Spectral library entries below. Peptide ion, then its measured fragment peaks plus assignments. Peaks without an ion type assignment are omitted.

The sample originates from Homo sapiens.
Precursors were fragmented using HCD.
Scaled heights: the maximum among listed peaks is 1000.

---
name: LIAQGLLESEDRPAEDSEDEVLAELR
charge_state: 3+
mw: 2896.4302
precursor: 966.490
mz_values: [175.120, 199.182, 200.104, 227.177, 245.080, 257.127, 284.199, 288.203, 298.214, 342.213, 370.213, 426.270, 483.296, 488.282, 568.386, 596.378, 601.372, 700.444, 829.481, 864.925, 922.433, 1030.479, 1086.004, 1095.001, 1151.545, 1160.582, 1208.096, 1227.613, 1236.605, 1292.126, 1300.629, 1327.630, 1336.150, 1572.760]
intensity_values: [64, 870, 178, 577, 25, 57, 49, 165, 83, 40, 72, 66, 128, 49, 75, 147, 132, 55, 247, 200, 137, 583, 74, 599, 834, 199, 297, 59, 1000, 268, 195, 144, 878, 65]
ion: ["y1", "a2", "int(AQ)", "b2", "int(ED)", "int(AQG)", "int(GLL)", "y2", "b3", "y6-NH3++", "int(IAQG)", "b4", "b5", "y4", "a6", "b6", "y5", "y6", "y7", "y15++", "y16++", "y18++", "y19-H2O++", "y19++", "y20++", "y10", "y21++", "y22-H2O++", "y22++", "y23-NH3++", "y23++", "y24-NH3++", "y24++", "y14"]
Probability correct: 0.99

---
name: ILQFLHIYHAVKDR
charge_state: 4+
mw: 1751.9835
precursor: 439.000
mz_values: [110.072, 120.081, 136.076, 175.120, 199.181, 223.155, 227.176, 242.151, 251.151, 294.679, 363.208, 364.235, 380.211, 389.220, 398.220, 418.241, 444.739, 501.281, 517.311, 547.309, 569.812, 588.349, 626.355, 699.888, 725.408, 755.405, 763.916, 888.470, 1001.558]
intensity_values: [682, 545, 275, 638, 826, 234, 202, 538, 403, 213, 374, 67, 289, 193, 282, 432, 272, 320, 626, 500, 864, 838, 484, 1000, 386, 313, 149, 638, 286]
ion: ["imm H", "imm F", "imm Y", "y1", "a2", "int(LH-CO)", "b2", "int(LQ)", "int(LH)", "y5++", "y6++", "int(LHI)", "y9+++", "b9+++", "int(FLH)", "y3", "y7++", "y8++", "y4", "y13+++", "y9++", "y5", "y10++", "y11++", "y6", "y12-NH3++", "y12++", "y7", "y8"]
Probability correct: 0.90

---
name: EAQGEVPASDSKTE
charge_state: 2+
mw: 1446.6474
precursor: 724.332
mz_values: [101.072, 102.055, 130.050, 148.060, 169.097, 173.093, 183.077, 186.088, 187.071, 200.103, 201.087, 216.135, 229.118, 249.109, 256.129, 286.140, 297.119, 311.135, 315.130, 329.146, 368.156, 371.156, 377.204, 383.191, 414.197, 446.224, 458.187, 464.236, 497.200, 515.211, 579.258, 586.284, 596.268, 614.277, 666.294, 737.330, 816.372, 834.384, 933.454, 1062.487, 1119.516]
intensity_values: [274, 46, 39, 26, 46, 71, 140, 54, 84, 104, 29, 88, 43, 73, 36, 66, 47, 439, 160, 81, 219, 110, 67, 27, 35, 29, 88, 129, 154, 101, 59, 329, 38, 42, 105, 37, 125, 1000, 173, 25, 136]
ion: ["imm Q", "a1", "y1-H2O", "y1", "int(PA)", "a2", "b2-H2O", "int(QG)", "int(GE)", "int(AQ)", "b2", "int(SK)", "int(EV)", "y2", "int(PAS)", "int(GEV)", "int(QGE-H2O)", "b3-H2O", "int(QGE)", "b3", "b4-H2O", "int(PASD)", "y3", "int(GEVP)", "int(QGEV)", "y4-H2O", "int(PASDS)", "y4", "b5-H2O", "b5", "y5", "a6", "b6-H2O", "b6", "y6", "y7", "y8-H2O", "y8", "y9", "y10", "y11"]
Probability correct: 0.99

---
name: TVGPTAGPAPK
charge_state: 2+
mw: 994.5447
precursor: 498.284
mz_values: [127.088, 129.104, 130.087, 147.114, 155.083, 173.130, 201.125, 240.136, 244.167, 256.131, 258.146, 297.158, 312.182, 327.172, 369.713, 389.219, 398.225, 412.257, 469.281, 540.319, 641.366, 738.420, 777.428, 795.443]
intensity_values: [45, 64, 24, 45, 41, 795, 208, 21, 100, 32, 88, 12, 122, 22, 126, 66, 65, 53, 160, 127, 128, 109, 45, 1000]
ion: ["int(GP-CO)", "y1-H2O", "y1-NH3", "y1", "int(GP)", "a2", "b2", "b3-H2O", "y2", "int(GPT)", "b3", "int(AGPA)", "y7-H2O++", "int(GPTA)", "y8++", "y9-H2O++", "y9++", "y4", "y5", "y6", "y7", "y8", "y9-H2O", "y9"]
Probability correct: 0.99

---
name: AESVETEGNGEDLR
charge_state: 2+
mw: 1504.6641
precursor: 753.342
mz_values: [159.112, 173.092, 175.118, 187.107, 201.087, 213.086, 229.117, 231.097, 270.108, 288.119, 288.202, 298.138, 316.149, 359.190, 369.177, 387.187, 403.227, 498.218, 589.290, 703.335, 743.328, 760.356, 889.399, 990.448, 1101.484, 1119.491]
intensity_values: [172, 214, 87, 130, 357, 17, 30, 34, 354, 325, 459, 81, 52, 91, 260, 34, 40, 87, 166, 161, 81, 719, 432, 1000, 137, 906]
ion: ["int(SV-CO)", "a2", "y1", "int(SV)", "b2", "int(ET-H2O)", "int(VE)", "int(ET)", "b3-H2O", "b3", "y2", "int(ESV-H2O)", "int(ESV)", "a4", "b4-H2O", "b4", "y3", "b5-H2O", "y5", "y6", "y7-NH3", "y7", "y8", "y9", "y10-H2O", "y10"]
Probability correct: 0.99

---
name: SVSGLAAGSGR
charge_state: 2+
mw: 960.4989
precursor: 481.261
mz_values: [158.094, 159.114, 175.120, 187.109, 226.120, 240.137, 244.130, 258.147, 274.142, 313.154, 319.176, 329.185, 331.165, 376.197, 416.255, 426.238, 444.252, 447.235, 472.258, 497.277, 518.273, 631.356, 688.379, 757.408, 775.412]
intensity_values: [11, 669, 30, 242, 18, 32, 20, 104, 43, 55, 10, 16, 15, 204, 40, 49, 13, 316, 14, 13, 563, 97, 191, 15, 1000]
ion: ["y1-NH3", "a2", "y1", "b2", "int(VSG-H2O)", "int(SGL-H2O)", "int(VSG)", "int(SGL)", "b3", "b4-H2O", "y3", "int(SGLA)", "b4", "y4", "a5", "b5-H2O", "b5", "y5", "precursor-H2O++", "b6-H2O", "y6", "y7", "y8", "y9-H2O", "y9"]
Probability correct: 0.99